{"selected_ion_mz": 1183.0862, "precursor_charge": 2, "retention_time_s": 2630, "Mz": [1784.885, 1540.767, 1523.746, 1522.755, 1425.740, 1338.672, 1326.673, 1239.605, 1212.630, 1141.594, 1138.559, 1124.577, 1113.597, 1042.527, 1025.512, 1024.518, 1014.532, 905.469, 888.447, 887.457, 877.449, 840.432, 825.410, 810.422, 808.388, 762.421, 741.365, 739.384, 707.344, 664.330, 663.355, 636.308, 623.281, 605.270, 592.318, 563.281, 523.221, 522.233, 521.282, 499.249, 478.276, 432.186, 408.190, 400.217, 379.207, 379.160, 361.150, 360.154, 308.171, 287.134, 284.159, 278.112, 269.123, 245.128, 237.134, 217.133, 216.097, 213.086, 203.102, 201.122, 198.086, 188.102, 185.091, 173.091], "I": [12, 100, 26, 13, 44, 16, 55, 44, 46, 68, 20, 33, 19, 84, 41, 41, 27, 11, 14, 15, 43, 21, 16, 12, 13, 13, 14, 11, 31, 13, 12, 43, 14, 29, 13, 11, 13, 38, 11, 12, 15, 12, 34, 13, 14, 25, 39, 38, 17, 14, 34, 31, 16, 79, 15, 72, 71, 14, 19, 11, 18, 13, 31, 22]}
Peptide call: TTVTNFGLAHVANVDPFYNTAL
Posterior probability: 90%
Modifications: none
Molecular formula: C108H161N27O33
Mass error: -7.3 ppm
Share of listed intensity explained: 79%
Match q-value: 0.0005
Labelled peaks: 173.091 = int. TA, 185.091 = b2-H2O, 188.102 = int. TN-CO, 198.086 = int. TN-H2O, 201.122 = int. TV, 203.102 = b2, 213.086 = int. DP, 216.097 = int. TN, 217.133 = int. PF-CO, 237.134 = int. HV, 245.128 = int. PF, 269.123 = int. NTA-H2O, 278.112 = int. YN, 284.159 = b3-H2O, 287.134 = int. NTA, 308.171 = int. AHV, 360.154 = int. DPF, 361.150 = int. YNT-H2O, 379.160 = int. YNT, 379.207 = int. GLAH, 400.217 = y4-H2O, 408.190 = int. PFY, 499.249 = b5-H2O, 522.233 = int. PFYN, 563.281 = y5-H2O, 623.281 = int. PFYNT, 664.330 = b6, 808.388 = y7-NH3, 825.410 = y7, 887.457 = b9-H2O, 888.447 = b9-NH3, 905.469 = b9, 1014.532 = a10, 1024.518 = b10-H2O, 1025.512 = b10-H2O isotope, 1042.527 = b10, 1113.597 = a11, 1124.577 = b11-NH3, 1141.594 = b11, 1212.630 = b12, 1326.673 = b13, 1425.740 = b14, 1522.755 = b15-H2O, 1523.746 = b15-NH3, 1540.767 = b15, 1784.885 = b17

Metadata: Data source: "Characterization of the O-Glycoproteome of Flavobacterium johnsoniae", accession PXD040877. The specimen is from Flavobacterium johnsoniae UW101. Proteolytic enzyme: trypsin. MS used: Orbitrap Fusion Lumos.